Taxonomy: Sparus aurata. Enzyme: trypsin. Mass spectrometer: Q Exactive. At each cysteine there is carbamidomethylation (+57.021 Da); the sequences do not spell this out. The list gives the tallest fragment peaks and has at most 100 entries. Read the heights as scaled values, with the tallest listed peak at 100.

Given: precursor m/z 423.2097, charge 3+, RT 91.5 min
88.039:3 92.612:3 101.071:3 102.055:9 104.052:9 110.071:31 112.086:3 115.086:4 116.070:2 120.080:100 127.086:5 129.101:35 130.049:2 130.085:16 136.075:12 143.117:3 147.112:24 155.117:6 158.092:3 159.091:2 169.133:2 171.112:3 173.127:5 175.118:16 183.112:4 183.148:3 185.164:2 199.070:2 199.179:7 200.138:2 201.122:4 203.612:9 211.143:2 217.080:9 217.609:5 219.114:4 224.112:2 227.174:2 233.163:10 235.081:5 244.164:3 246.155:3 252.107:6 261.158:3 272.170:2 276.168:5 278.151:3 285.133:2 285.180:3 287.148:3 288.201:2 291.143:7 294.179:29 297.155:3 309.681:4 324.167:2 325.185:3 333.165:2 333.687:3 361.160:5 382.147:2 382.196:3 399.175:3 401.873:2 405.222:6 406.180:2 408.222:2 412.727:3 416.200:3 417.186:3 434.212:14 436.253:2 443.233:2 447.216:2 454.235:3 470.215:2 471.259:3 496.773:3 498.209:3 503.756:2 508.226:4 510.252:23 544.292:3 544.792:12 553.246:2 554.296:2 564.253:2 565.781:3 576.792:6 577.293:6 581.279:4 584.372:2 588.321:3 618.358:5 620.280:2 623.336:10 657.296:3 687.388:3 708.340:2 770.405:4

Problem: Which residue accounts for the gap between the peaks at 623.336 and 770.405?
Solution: Gap 147.069: phenylalanine (F), residue mass 147.068.

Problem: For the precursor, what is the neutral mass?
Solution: Taking the proton mass 1.00728 off the m/z and then multiplying by 3 gives 1266.607 Da.

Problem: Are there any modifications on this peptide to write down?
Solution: Yes, the peptide carries oxidation on M1.

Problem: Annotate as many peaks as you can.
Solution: y1 +K at 147.11, y2 +F at 294.18, y4 +SE at 510.25, y5 +I at 623.34, y6 +F at 770.41, y7^2+ +H at 454.24, b4 at 498.21, y1-H2O at 129.10, y1-NH3 at 130.09, y2-H2O at 276.17, b2-CH4SO at 183.11, b3-CH4SO at 297.16, b4-CH4SO at 434.21, b5-CH4SO at 581.28, a2 at 219.11, a4 at 470.22, prec-CH4SO^3+ at 401.87, IS-CO internal at 173.13, SE-H2O internal at 199.07, IS internal at 201.12, SE internal at 217.08, NH-CO internal at 224.11, FI-CO internal at 233.16, NH internal at 252.11, FI internal at 261.16, HF internal at 285.13, NHF internal at 399.18, E immonium at 102.06, M immonium at 104.05, H immonium at 110.07, F immonium at 120.08

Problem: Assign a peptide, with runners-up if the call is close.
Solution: M[Oxidation]VNHFISEFK
Chance of being right: 0.99

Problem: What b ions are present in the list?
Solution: b4.